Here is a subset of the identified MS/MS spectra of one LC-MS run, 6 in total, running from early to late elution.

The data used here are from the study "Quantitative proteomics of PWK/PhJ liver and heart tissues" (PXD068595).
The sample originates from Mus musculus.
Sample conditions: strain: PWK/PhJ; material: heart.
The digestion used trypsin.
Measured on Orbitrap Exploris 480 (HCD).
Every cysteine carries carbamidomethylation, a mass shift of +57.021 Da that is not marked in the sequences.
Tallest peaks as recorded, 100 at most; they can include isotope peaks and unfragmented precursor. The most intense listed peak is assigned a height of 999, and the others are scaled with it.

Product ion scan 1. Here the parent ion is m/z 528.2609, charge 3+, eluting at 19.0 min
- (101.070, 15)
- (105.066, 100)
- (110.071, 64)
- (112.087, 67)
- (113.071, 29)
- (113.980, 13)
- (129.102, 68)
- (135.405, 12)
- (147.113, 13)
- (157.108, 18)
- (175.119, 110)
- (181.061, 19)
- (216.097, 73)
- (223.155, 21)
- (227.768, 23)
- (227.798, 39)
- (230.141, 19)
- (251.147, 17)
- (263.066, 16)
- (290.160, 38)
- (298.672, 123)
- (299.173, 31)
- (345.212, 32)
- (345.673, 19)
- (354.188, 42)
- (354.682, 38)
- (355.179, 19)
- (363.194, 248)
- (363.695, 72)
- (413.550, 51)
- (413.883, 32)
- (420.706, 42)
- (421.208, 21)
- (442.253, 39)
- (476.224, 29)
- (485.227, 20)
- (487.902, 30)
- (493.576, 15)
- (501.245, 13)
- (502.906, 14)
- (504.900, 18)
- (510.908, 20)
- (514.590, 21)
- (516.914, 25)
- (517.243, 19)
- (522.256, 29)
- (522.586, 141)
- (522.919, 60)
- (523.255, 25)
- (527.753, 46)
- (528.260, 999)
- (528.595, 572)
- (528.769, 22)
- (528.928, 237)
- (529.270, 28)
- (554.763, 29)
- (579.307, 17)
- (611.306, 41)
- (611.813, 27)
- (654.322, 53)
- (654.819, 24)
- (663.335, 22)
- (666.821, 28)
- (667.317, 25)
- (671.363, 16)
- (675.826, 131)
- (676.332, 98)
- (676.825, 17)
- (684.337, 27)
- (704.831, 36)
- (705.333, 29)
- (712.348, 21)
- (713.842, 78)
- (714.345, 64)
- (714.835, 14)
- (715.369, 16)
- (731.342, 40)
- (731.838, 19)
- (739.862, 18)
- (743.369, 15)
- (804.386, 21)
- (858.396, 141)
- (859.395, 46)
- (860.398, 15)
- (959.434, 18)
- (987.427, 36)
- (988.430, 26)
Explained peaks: y1+ = 175.12, y3++ = 230.14, y4++ = 298.67, y5++ = 363.19, y6++ = 420.71, y7++ = 485.23, y9+++ = 413.55, y10++ = 684.34, b2+ = 216.10, b6+ = 743.37, b7+ = 858.40, b8+ = 987.43, b11++ = 704.83, y1-H2O+ = 157.11, y3-NH3+ = 442.25, y4-NH3+ = 579.31, y4-NH3++ = 290.16, y5-H2O++ = 354.19, y5-NH3++ = 354.68, y7-H2O++ = 476.22, y8-NH3++ = 554.76, y9-NH3++ = 611.31, y10-NH3++ = 675.83, y11-NH3++ = 739.86, a6+ = 715.37, a8+ = 959.43, prec-H2O+++ = 522.26, prec-NH3+++ = 522.59, prec+++ = 528.26, Imm-Q = 101.07, Imm-H = 110.07, Imm-R-NH3 = 112.09, y4++ isotope = 299.17, y5++ isotope = 363.70, y9+++ isotope = 413.88, y6++ isotope = 421.21, prec-NH3+++ isotope = 522.92, prec-NH3+++ 2nd isotope = 523.26, prec+++ isotope = 528.60, prec+++ 2nd isotope = 528.93, y9-NH3++ isotope = 611.81, y10-NH3++ isotope = 676.33, b11++ isotope = 705.33, b7+ isotope = 859.40, b7+ 2nd isotope = 860.40, b8+ isotope = 988.43
Possible peptides:
1. SQELREDEHQRR (0.99)

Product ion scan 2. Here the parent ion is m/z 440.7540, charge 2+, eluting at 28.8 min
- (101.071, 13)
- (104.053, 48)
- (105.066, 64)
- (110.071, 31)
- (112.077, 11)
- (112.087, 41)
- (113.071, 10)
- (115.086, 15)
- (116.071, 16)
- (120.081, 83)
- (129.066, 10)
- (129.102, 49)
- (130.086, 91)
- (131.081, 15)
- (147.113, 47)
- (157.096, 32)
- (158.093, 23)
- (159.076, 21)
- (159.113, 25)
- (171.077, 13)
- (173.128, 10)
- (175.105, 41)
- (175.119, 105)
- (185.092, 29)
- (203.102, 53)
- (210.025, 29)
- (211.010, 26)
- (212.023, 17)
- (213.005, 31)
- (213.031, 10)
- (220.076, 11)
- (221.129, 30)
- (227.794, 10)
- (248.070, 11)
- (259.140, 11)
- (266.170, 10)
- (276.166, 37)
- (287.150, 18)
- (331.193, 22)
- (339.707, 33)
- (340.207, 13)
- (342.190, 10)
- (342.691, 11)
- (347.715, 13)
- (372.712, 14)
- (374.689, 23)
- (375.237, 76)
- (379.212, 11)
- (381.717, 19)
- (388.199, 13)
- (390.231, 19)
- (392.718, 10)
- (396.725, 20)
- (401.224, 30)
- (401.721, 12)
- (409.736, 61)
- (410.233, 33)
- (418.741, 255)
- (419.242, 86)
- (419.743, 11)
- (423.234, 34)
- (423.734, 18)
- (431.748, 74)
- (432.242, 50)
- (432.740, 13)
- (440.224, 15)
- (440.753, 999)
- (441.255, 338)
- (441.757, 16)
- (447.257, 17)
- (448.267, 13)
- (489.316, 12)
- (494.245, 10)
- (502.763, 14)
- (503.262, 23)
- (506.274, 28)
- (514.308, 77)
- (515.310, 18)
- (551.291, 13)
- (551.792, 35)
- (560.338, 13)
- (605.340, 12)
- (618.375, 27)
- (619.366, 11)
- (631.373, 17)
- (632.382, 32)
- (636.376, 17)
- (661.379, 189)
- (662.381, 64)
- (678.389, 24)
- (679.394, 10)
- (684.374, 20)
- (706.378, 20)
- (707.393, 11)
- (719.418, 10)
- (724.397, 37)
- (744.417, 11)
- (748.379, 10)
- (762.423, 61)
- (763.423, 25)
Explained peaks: y1+ = 175.12, y2+ = 276.17, y3+ = 375.24, y4++ = 266.17, y5++ = 339.71, y6++ = 390.23, b2+ = 203.10, b4+ = 506.27, b5+ = 605.34, b6+ = 706.38, y1-NH3+ = 158.09, y2-NH3+ = 259.14, y4-NH3+ = 514.31, y5-NH3+ = 661.38, y5-NH3++ = 331.19, y6-NH3+ = 762.42, y6-NH3++ = 381.72, b2-H2O+ = 185.09, a2+ = 175.11, a6+ = 678.39, prec-H2O++ = 431.75, prec-NH3++ = 432.24, prec++ = 440.75, Imm-R-NH3 = 112.09, Imm-F = 120.08, y5++ isotope = 340.21, prec-NH3++ isotope = 432.74, prec++ isotope = 441.26, prec++ 2nd isotope = 441.76, y4-NH3+ isotope = 515.31, y5-NH3+ isotope = 662.38, a6+ isotope = 679.39, y6-NH3+ isotope = 763.42
Possible peptides:
1. TTFRVTR (0.99)

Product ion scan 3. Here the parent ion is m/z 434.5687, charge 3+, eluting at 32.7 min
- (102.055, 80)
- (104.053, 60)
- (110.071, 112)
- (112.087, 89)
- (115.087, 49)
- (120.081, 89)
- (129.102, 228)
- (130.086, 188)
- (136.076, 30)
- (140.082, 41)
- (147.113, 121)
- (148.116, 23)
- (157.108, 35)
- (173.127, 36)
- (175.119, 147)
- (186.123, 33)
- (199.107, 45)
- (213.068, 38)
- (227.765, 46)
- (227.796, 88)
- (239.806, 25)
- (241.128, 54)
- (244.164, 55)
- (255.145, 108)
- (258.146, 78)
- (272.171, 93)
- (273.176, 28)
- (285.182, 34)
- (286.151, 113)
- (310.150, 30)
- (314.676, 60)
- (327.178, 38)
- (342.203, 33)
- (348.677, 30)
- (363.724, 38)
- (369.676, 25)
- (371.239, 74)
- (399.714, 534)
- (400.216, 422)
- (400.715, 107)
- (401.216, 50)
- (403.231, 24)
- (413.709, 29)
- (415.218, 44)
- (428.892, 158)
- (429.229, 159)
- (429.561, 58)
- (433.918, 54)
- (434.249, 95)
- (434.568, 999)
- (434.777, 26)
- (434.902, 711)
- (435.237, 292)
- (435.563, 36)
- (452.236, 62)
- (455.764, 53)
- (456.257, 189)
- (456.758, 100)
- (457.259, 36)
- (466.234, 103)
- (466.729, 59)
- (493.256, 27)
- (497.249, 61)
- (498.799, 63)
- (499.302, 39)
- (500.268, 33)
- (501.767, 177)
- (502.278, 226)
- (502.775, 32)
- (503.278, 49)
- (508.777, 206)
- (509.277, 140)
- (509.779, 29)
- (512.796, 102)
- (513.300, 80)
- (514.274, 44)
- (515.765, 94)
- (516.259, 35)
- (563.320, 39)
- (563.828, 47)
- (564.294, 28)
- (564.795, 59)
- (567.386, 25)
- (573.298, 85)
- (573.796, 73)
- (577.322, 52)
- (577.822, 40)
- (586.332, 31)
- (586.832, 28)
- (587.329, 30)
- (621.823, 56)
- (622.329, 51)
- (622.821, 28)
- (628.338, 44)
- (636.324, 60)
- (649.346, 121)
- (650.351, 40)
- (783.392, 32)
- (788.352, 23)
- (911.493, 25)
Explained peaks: y1+ = 175.12, y2+ = 272.17, y3+ = 371.24, y3++ = 186.12, y4+ = 502.28, y5+ = 649.35, y6++ = 403.23, y8++ = 508.78, y9++ = 573.30, b2+ = 286.15, b4+ = 497.25, b5++ = 327.18, b7++ = 466.23, b8++ = 515.77, b9++ = 564.29, y1-H2O+ = 157.11, y2-NH3+ = 255.15, y8-NH3++ = 500.27, y9-NH3++ = 564.80, b5-NH3+ = 636.32, b6-NH3+ = 783.39, prec-NH3+++ = 428.89, prec+++ = 434.57, Imm-E = 102.06, Imm-M = 104.05, Imm-R-NH3 = 112.09, Imm-F = 120.08, y2+ isotope = 273.18, prec-NH3+++ isotope = 429.23, prec-NH3+++ 2nd isotope = 429.56, prec+++ isotope = 434.90, prec+++ 2nd isotope = 435.24, y4+ isotope = 503.28, y8++ isotope = 509.28, y8++ 2nd isotope = 509.78, y9++ isotope = 573.80, y5+ isotope = 650.35
Possible peptides:
1. REPNRFMVPR (0.99)

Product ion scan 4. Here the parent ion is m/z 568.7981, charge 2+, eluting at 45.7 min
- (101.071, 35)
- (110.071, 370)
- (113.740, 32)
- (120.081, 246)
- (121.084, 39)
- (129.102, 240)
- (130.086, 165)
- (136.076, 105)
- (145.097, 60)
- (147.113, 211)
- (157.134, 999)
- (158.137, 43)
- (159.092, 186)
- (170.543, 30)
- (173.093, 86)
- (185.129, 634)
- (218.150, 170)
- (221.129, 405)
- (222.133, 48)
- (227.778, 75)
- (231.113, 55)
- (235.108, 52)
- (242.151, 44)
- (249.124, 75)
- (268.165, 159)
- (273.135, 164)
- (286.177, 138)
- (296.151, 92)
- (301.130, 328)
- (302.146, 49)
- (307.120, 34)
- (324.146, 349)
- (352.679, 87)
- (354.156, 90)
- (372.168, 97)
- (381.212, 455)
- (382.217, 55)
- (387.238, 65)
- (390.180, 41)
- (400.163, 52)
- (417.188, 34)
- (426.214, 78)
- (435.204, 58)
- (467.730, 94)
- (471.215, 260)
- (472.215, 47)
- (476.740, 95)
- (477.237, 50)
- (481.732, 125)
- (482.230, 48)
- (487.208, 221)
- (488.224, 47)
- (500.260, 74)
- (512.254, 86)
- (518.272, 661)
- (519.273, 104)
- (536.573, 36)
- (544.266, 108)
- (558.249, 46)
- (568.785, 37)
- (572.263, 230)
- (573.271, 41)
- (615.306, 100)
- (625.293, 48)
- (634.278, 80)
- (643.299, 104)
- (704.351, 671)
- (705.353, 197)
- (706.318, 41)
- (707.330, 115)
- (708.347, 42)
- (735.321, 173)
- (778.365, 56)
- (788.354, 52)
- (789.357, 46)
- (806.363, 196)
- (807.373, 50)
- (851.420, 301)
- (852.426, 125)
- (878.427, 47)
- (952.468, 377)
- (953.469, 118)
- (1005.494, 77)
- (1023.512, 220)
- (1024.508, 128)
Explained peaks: y1+ = 147.11, y2+ = 218.15, y3+ = 381.21, y4+ = 518.27, y5+ = 704.35, y5++ = 352.68, y6+ = 851.42, y6++ = 426.21, y7+ = 952.47, y7++ = 476.74, y8+ = 1023.51, y8++ = 512.25, b2+ = 185.13, b3+ = 286.18, y1-H2O+ = 129.10, y1-NH3+ = 130.09, y4-H2O+ = 500.26, y7-H2O++ = 467.73, y8-H2O+ = 1005.49, b3-H2O+ = 268.17, a2+ = 157.13, int. AT-CO = 145.10, int. AT = 173.09, int. TF-CO = 221.13, int. TF-H2O = 231.11, int. YA = 235.11, int. TF = 249.12, int. HY-CO = 273.14, int. WH-CO = 296.15, int. HY = 301.13, int. WH = 324.15, int. HYA = 372.17, int. TFW = 435.20, int. FWH = 471.22, int. WHY = 487.21, int. WHYA = 558.25, int. TFWH = 572.26, int. FWHY = 634.28, Imm-H = 110.07, Imm-F = 120.08, Imm-Y = 136.08, Imm-W = 159.09, Imm-F isotope = 121.08, a2+ isotope = 158.14, int. TF-CO isotope = 222.13, y3+ isotope = 382.22, int. FWH isotope = 472.22, y7++ isotope = 477.24, y4+ isotope = 519.27, int. TFWH isotope = 573.27, y5+ isotope = 705.35, y6+ isotope = 852.43, y7+ isotope = 953.47, y8+ isotope = 1024.51
Possible peptides:
1. LATFWHYAK (0.99)

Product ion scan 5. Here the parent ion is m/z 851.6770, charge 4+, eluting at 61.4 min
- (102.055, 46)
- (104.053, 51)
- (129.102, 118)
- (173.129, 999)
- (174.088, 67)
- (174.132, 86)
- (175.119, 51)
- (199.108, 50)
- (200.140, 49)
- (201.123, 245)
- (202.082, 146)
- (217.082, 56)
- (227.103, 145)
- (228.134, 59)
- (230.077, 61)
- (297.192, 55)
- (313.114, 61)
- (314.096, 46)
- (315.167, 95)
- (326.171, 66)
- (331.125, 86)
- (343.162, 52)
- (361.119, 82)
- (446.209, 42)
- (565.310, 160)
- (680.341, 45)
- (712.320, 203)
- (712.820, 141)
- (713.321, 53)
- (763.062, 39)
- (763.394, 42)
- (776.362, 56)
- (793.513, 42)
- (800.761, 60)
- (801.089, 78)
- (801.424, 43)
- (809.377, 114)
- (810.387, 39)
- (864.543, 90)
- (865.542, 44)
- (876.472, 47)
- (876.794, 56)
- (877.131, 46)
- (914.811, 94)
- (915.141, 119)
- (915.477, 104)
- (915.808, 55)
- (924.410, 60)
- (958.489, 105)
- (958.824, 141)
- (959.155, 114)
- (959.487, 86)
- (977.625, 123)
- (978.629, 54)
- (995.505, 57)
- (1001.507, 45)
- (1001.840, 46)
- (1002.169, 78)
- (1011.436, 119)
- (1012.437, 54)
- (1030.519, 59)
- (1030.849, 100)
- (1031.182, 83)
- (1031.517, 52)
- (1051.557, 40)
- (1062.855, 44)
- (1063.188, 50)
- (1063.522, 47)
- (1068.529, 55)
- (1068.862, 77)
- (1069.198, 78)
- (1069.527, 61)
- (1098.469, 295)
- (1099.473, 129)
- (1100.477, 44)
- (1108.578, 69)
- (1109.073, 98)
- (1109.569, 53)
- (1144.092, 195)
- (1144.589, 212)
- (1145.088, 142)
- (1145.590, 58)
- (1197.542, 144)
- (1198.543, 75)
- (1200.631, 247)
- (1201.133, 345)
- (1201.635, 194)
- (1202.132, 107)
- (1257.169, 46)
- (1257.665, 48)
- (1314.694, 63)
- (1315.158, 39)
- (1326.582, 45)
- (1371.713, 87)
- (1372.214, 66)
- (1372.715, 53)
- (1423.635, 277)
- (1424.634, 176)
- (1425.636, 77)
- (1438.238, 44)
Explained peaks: y1+ = 175.12, y4+ = 565.31, y5+ = 680.34, y6+ = 809.38, y7+ = 924.41, y8+ = 1011.44, y9+ = 1098.47, y10+ = 1197.54, y11+ = 1326.58, y12+ = 1423.64, y12++ = 712.32, y13++ = 776.36, y18++ = 1051.56, y19++ = 1108.58, y20++ = 1144.09, y20+++ = 763.06, y21++ = 1200.63, y21+++ = 800.76, y22++ = 1257.17, y23+++ = 876.47, y24++ = 1371.71, y24+++ = 914.81, y25+++ = 958.49, y26+++ = 1001.51, y27+++ = 1030.52, y28+++ = 1068.53, b2+ = 201.12, b3+ = 315.17, a2+ = 173.13, int. NS-CO = 174.09, int. PE-CO = 199.11, int. AK = 200.14, int. NS = 202.08, int. SE = 217.08, int. PE = 227.10, int. LN = 228.13, int. DN = 230.08, int. PAK = 297.19, int. NSE-H2O = 313.11, int. PEV = 326.17, int. NSE = 331.13, int. DNI = 343.16, int. MDN = 361.12, Imm-E = 102.06, Imm-M = 104.05, a2+ isotope = 174.13, y12++ isotope = 712.82, y12++ 2nd isotope = 713.32, y20+++ isotope = 763.39, y21+++ isotope = 801.09, y21+++ 2nd isotope = 801.42, y6+ isotope = 810.39, y24+++ isotope = 915.14, y24+++ 2nd isotope = 915.48, y24+++ 3rd isotope = 915.81, y25+++ isotope = 958.82, y25+++ 2nd isotope = 959.16, y25+++ 3rd isotope = 959.49, y26+++ isotope = 1001.84, y26+++ 2nd isotope = 1002.17, y8+ isotope = 1012.44, y27+++ isotope = 1030.85, y27+++ 2nd isotope = 1031.18, y27+++ 3rd isotope = 1031.52, y28+++ isotope = 1068.86, y28+++ 2nd isotope = 1069.20, y28+++ 3rd isotope = 1069.53, y9+ isotope = 1099.47, y9+ 2nd isotope = 1100.48, y19++ isotope = 1109.07, y19++ 2nd isotope = 1109.57, y20++ isotope = 1144.59, y20++ 2nd isotope = 1145.09, y20++ 3rd isotope = 1145.59, y10+ isotope = 1198.54, y21++ isotope = 1201.13, y21++ 2nd isotope = 1201.64, y21++ 3rd isotope = 1202.13, y22++ isotope = 1257.67, y24++ isotope = 1372.21, y24++ 2nd isotope = 1372.72, y12+ isotope = 1424.63, y12+ 2nd isotope = 1425.64
Possible peptides:
1. SLNSEMDNILANLRLPAKPEVSSDEDVQYR (0.99)

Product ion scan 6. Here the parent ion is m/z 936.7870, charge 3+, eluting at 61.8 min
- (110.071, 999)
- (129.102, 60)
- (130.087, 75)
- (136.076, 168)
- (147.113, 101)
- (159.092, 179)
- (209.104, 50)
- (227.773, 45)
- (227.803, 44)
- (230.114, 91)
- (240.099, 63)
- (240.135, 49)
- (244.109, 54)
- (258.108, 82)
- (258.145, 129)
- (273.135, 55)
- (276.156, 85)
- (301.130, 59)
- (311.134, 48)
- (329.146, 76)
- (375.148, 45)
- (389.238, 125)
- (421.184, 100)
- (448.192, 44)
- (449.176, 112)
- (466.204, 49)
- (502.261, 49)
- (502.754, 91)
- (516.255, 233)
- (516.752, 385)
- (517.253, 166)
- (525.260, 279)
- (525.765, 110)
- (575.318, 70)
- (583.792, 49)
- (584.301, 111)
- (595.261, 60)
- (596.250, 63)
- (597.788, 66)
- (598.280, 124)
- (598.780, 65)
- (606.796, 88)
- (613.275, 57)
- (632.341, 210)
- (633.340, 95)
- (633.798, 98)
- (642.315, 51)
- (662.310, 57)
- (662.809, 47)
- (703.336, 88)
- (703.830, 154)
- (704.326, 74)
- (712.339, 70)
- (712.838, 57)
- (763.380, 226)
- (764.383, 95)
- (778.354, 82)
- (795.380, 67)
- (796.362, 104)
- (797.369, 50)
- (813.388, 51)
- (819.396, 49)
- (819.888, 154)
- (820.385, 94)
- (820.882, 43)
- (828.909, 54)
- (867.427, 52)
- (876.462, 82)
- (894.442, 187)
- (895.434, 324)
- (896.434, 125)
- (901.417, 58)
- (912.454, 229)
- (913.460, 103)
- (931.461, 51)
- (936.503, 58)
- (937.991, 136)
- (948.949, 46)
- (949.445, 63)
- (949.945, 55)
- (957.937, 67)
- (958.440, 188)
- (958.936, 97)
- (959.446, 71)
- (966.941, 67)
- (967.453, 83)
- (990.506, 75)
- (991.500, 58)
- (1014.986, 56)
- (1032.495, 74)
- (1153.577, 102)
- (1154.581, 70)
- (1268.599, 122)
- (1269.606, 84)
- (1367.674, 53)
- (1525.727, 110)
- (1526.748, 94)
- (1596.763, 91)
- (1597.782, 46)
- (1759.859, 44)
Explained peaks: y1+ = 147.11, y2+ = 276.16, y3+ = 389.24, y4+ = 575.32, y5+ = 632.34, y6+ = 763.38, y7+ = 876.46, y8+ = 990.51, y9+ = 1153.58, y10+ = 1268.60, y11+ = 1367.67, y13+ = 1525.73, y14+ = 1596.76, y15+ = 1759.86, y16++ = 948.95, b2+ = 258.11, b3+ = 329.15, b4+ = 466.20, b5+ = 613.28, b7+ = 813.39, b8+ = 912.45, b9++ = 525.26, b10++ = 606.80, b11++ = 642.32, b17++ = 966.94, y1-H2O+ = 129.10, y1-NH3+ = 130.09, y2-H2O+ = 258.15, b2-H2O+ = 240.10, b3-H2O+ = 311.13, b4-H2O+ = 448.19, b4-NH3+ = 449.18, b5-H2O+ = 595.26, b5-NH3+ = 596.25, b7-H2O+ = 795.38, b7-NH3+ = 796.36, b8-H2O+ = 894.44, b8-NH3+ = 895.43, b9-NH3+ = 1032.50, b9-H2O++ = 516.26, b9-NH3++ = 516.75, b10-H2O++ = 597.79, b10-NH3++ = 598.28, b11-NH3++ = 633.80, b12-NH3++ = 662.31, b13-H2O++ = 712.34, b15-H2O++ = 819.40, b15-NH3++ = 819.89, b16-NH3++ = 901.42, b17-H2O++ = 957.94, b17-NH3++ = 958.44, b18-NH3++ = 1014.99, a2+ = 230.11, int. AH = 209.10, int. GW = 244.11, int. HY-CO = 273.14, int. HY = 301.13, int. MGW = 375.15, Imm-H = 110.07, Imm-Y = 136.08, Imm-W = 159.09, b9-NH3++ isotope = 517.25, b9++ isotope = 525.77, b10-NH3++ isotope = 598.78, y5+ isotope = 633.34, b12-NH3++ isotope = 662.81, b13-H2O++ isotope = 712.84, y6+ isotope = 764.38, b7-NH3+ isotope = 797.37, b15-NH3++ isotope = 820.39, b15-NH3++ 2nd isotope = 820.88, b8-NH3+ isotope = 896.43, b8+ isotope = 913.46, y16++ isotope = 949.45, y16++ 2nd isotope = 949.95, b17-NH3++ isotope = 958.94, b17-NH3++ 2nd isotope = 959.45, y9+ isotope = 1154.58, y10+ isotope = 1269.61
Possible peptides:
1. QEAHFSLVHYAGTVDYNIMGWLEK (0.99)